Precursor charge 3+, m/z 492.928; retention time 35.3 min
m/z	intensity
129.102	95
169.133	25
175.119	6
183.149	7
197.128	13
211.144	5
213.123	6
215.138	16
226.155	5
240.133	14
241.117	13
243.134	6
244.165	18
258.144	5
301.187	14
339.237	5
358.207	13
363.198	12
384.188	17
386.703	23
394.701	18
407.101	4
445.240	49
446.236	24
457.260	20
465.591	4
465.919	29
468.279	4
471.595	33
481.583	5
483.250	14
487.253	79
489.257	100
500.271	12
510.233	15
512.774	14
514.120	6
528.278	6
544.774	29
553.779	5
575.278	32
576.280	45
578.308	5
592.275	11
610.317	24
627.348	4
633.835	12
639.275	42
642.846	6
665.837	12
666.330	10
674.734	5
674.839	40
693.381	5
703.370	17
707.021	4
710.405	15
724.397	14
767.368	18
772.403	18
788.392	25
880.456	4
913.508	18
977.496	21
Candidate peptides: {"KELEPLKEM(ox)TSR": "high"}
Chemical formula: C62H109N17O22S | Explained intensity: 59% | Protein match: MOB kinase activator 3B (MOB3B, Q86TA1) | Residues: 202-213 | Residues the ladder does not order: T10-S11
Fragment annotation:
489.26: y8²⁺
487.25: precursor-NH3³⁺
639.28: y5
674.84: y11²⁺
471.60: precursor-CH4SO³⁺
575.28: y5-CH4SO
544.77: y9-H2O²⁺
446.24: y4-CH4SO
610.32: y10²⁺
977.50: y8
457.26: y8-CH4SO²⁺
913.51: y8-CH4SO
767.37: y6
384.19: y6²⁺
703.37: y6-CH4SO
215.14: internal EL-CO
710.41: b6
510.23: y4
483.25: b4-NH3
240.13: b2-H2O
241.12: b2-NH3
665.84: y11-H2O²⁺
363.20: y3
500.27: b4
666.33: y11-NH3²⁺
183.15: internal PL-CO
243.13: internal EL
642.85: y11-CH4SO²⁺
175.12: y1
553.78: y9²⁺
211.14: internal PL
258.14: b2
693.38: b6-NH3
339.24: internal PLK
880.46: y7
468.28: internal EPLK

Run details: The sample is from Homo sapiens. Peptides were generated by digestion with trypsin. Fragmentation type: HCD.